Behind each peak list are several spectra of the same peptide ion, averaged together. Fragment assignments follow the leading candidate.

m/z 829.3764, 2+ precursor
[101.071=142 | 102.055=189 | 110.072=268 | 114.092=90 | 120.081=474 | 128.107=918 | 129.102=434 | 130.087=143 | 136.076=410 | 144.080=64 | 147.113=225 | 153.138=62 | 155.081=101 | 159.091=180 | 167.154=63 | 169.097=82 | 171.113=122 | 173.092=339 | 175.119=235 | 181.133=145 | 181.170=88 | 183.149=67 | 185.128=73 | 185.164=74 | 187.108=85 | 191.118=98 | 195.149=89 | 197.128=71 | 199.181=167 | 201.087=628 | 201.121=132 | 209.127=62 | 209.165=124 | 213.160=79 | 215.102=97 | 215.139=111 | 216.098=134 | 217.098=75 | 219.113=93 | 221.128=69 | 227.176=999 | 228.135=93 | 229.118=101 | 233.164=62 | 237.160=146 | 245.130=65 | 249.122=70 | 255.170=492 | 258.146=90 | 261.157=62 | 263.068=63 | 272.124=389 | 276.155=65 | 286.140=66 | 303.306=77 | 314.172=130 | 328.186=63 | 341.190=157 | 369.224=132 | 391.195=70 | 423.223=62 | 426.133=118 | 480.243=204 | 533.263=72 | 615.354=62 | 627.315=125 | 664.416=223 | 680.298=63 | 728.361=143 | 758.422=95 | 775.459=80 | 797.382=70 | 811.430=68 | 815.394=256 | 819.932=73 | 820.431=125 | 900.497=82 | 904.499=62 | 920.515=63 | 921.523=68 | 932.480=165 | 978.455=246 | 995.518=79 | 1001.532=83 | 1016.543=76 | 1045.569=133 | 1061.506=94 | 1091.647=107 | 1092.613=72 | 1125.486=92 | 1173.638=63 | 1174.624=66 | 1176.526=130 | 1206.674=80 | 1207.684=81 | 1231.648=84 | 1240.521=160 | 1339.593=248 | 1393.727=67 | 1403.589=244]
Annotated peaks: 147.11 (y1 +K) | 276.16 (y2 +E) | 423.22 (y3 +F) | 480.24 (y4 +G) | 627.32 (y5 +F) | 728.36 (y6 +T) | 815.39 (y7 +S) | 978.46 (y8 +Y) | 1125.49 (y9 +M[Oxidation]) | 1240.52 (y10 +D) | 1403.59 (y11 +Y) | 255.17 (b2 +[Acetyl]-LV) | 533.26 (b4 +YD) | 680.30 (b5 +M[Oxidation]) | 129.10 (y1-H2O) | 130.09 (y1-NH3) | 258.15 (y2-H2O) | 797.38 (y7-H2O) | 1061.51 (y9-CH4SO) | 1176.53 (y10-CH4SO) | 1339.59 (y11-CH4SO) | 237.16 (b2-H2O) | 128.11 (a1) | 227.18 (a2) | 426.13 (YDM[Oxidation] internal) | 102.06 (Imm-E) | 120.08 (Imm-F) | 136.08 (Imm-Y)
Candidate sequences:
- [Acetyl]-LVYDM[Oxidation]YSTFGFEK - 0.99
Mods: acetylation on the N-terminus and oxidation on M5
Molecular formula: C78H108N14O24S
Monoisotopic mass: 1656.7382 Da
Source protein: Threonine--tRNA ligase (thrS, P0A8M3)
Protein positions: 403-415
Species: Escherichia coli
Order not fixed by the main ion series: L1-V2

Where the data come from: Sampled organism(s): Escherichia coli. MS2 fragmentation method: HCD.